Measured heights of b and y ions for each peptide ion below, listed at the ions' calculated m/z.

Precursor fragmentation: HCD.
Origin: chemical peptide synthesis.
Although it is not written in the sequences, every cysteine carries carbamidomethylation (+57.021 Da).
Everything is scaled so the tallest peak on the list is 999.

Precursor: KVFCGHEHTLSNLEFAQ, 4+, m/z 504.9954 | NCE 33
147.076 999 y(1)+
218.114 200 y(2)+
228.171 20 b(2)+
365.182 20 y(3)+
375.239 20 b(3)+
432.877 10 b(11)+++
470.891 60 b(12)+++
498.229 30 b(8)++
508.586 30 b(13)+++
535.270 10 b(4)+
548.753 60 b(9)++
605.295 80 b(10)++
648.811 90 b(11)++
705.833 599 b(12)++
762.375 360 b(13)++
826.896 380 b(14)++
858.393 20 b(7)+
900.430 30 b(15)++
995.452 20 b(8)+

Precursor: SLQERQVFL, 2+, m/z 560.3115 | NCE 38
132.102 250 y(1)+
201.123 320 b(2)+
279.170 519 y(2)+
307.666 30 b(5)++
329.182 60 b(3)+
371.696 90 b(6)++
421.230 10 b(7)++
458.225 30 b(4)+
614.326 559 b(5)+
662.398 200 y(5)+
742.384 999 b(6)+
791.441 340 y(6)+
841.453 629 b(7)+
919.500 709 y(7)+
988.521 120 b(8)+

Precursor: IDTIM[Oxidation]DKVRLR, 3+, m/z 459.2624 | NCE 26
175.119 10 y(1)+
229.118 160 b(2)+
330.166 30 b(3)+
336.237 70 y(5)++
393.751 20 y(6)++
467.269 110 y(7)++
523.811 110 y(8)++
574.334 699 y(9)++
631.848 999 y(10)++

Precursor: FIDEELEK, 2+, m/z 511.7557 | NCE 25
147.113 10 y(1)+
261.160 170 b(2)+
276.155 20 y(2)+
376.187 30 b(3)+
389.239 20 y(3)+
438.221 10 y(7)++
647.325 60 y(5)+
762.352 999 y(6)+
875.436 140 y(7)+